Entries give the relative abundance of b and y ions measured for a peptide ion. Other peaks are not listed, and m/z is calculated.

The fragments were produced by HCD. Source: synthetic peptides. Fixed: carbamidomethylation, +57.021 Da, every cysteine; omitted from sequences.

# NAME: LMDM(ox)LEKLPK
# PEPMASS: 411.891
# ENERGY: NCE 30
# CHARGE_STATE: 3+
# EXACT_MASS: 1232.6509
m/z,Abund,assignment
147.11,19,y1
244.17,100,y2
245.13,5,b2
357.25,17,y3
360.16,2,b3
364.24,2,y6^2+
437.76,29,y7^2+
485.34,17,y4
495.27,61,y8^2+
507.19,7,b4
560.79,73,y9^2+
614.39,25,y5
727.47,33,y6
874.51,8,y7
877.42,17,b7
989.53,10,y8

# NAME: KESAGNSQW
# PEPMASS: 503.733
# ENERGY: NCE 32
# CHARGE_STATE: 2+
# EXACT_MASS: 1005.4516
m/z,Abund,assignment
205.10,100,y1
258.14,12,b2
333.16,5,y2
337.66,17,b7^2+
345.18,17,b3
416.21,18,b4
473.24,20,b5
587.28,37,b6
674.31,36,b7
802.37,51,b8

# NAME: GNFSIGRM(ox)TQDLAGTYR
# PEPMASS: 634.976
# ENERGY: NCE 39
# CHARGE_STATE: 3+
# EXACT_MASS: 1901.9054
m/z,Abund,assignment
172.07,93,b2
175.12,69,y1
319.14,16,b3
338.18,15,y2
406.17,6,b4
439.23,10,y3
496.25,71,y4
567.29,100,y5
664.32,2,y11^2+
680.37,94,y6
692.84,17,y12^2+
732.38,5,b7
749.38,10,y13^2+
792.89,15,y14^2+
795.40,52,y7
866.43,3,y15^2+
923.45,25,y16^2+
923.46,25,y8
1024.51,13,y9
1108.52,8,b10
1223.55,4,b11

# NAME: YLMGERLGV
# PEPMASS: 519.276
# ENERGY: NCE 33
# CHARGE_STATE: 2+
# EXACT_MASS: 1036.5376
m/z,Abund,assignment
118.09,1,y1
175.11,1,y2
277.15,19,b2
288.19,1,y3
315.68,1,y6^2+
381.20,1,y7^2+
408.20,1,b3
437.74,1,y8^2+
444.29,4,y4
465.22,1,b4
573.34,3,y5
630.36,43,y6
750.36,1,b6
761.40,100,y7
863.44,1,b7
874.48,13,y8
920.47,1,b8

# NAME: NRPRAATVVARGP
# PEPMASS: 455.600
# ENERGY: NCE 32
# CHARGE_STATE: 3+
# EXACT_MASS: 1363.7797
m/z,Abund,assignment
116.07,22,y1
173.09,41,y2
250.15,8,y5^2+
262.66,25,b4^2+
271.15,14,b2
298.17,4,b5^2+
299.69,3,y6^2+
329.19,5,y3
333.69,5,b6^2+
384.22,8,b7^2+
400.23,52,y4
421.25,3,y9^2+
433.75,17,b8^2+
483.29,31,b9^2+
499.30,100,y5
518.80,25,b10^2+
547.83,93,y11^2+
595.34,2,b5
596.85,3,b11^2+
598.37,30,y6
699.41,18,y7
770.45,6,y8
841.49,9,y9

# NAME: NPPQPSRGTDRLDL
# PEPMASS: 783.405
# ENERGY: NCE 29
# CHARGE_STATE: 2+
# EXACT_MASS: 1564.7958
m/z,Abund,assignment
212.10,4,b2
309.16,1,b3
437.21,3,b4
516.31,19,y4
565.30,1,y10^2+
603.80,11,b11^2+
660.34,5,b12^2+
677.86,11,y12^2+
717.86,100,b13^2+
726.38,18,y13^2+
777.40,2,b7
789.41,3,y7
1050.50,16,b10
1354.71,2,y12

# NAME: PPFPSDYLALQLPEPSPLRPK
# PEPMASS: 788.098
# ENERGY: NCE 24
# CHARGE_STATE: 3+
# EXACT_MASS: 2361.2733
m/z,Abund,assignment
147.11,1,y1
244.17,4,y2
342.18,3,b3
397.75,23,y7^2+
462.27,1,y8^2+
510.80,58,y9^2+
567.34,17,y10^2+
610.40,5,y5
631.37,4,y11^2+
687.91,3,y12^2+
794.49,39,y7
804.36,3,b7
917.44,12,b8
923.53,5,y8
988.48,45,b9
1011.06,5,y18^2+
1020.58,100,y9
1060.06,5,b19^2+
1101.56,12,b10
1133.12,3,y20^2+
1133.67,7,y10
1229.62,20,b11
1261.73,3,y11
1342.70,18,b12
1568.80,2,b14